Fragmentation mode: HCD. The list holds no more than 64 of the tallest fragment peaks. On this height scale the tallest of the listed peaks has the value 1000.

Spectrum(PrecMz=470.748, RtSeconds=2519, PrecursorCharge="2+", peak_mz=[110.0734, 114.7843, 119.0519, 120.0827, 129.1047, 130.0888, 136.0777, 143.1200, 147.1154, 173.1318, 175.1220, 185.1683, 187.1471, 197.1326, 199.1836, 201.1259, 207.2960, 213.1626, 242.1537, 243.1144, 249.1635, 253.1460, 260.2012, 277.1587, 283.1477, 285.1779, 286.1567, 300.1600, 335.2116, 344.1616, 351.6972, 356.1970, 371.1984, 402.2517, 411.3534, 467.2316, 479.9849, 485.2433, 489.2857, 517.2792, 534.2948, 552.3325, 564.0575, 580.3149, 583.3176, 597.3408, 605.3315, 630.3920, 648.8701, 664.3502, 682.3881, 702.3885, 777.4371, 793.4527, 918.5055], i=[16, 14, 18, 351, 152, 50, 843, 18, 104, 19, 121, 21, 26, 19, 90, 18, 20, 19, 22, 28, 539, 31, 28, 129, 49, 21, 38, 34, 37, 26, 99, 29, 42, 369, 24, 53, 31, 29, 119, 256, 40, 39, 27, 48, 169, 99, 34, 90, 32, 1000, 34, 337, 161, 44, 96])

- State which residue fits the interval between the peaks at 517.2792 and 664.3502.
  Gap of 147.0710 observed, consistent with residue mass 147.0684 for phenylalanine (F).

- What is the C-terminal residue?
  Arginine [R].

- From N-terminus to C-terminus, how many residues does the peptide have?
  Residues: 7.

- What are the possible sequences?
  YLFDVQR
Chance of being right: 90%

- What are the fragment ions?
  m/z 175.1220: y1
m/z 402.2517: y3
m/z 517.2792: y4
m/z 664.3502: y5
m/z 777.4371: y6
m/z 277.1587: b2
m/z 286.1567: y2-NH3
m/z 249.1635: a2
m/z 120.0827: Imm-F
m/z 136.0777: Imm-Y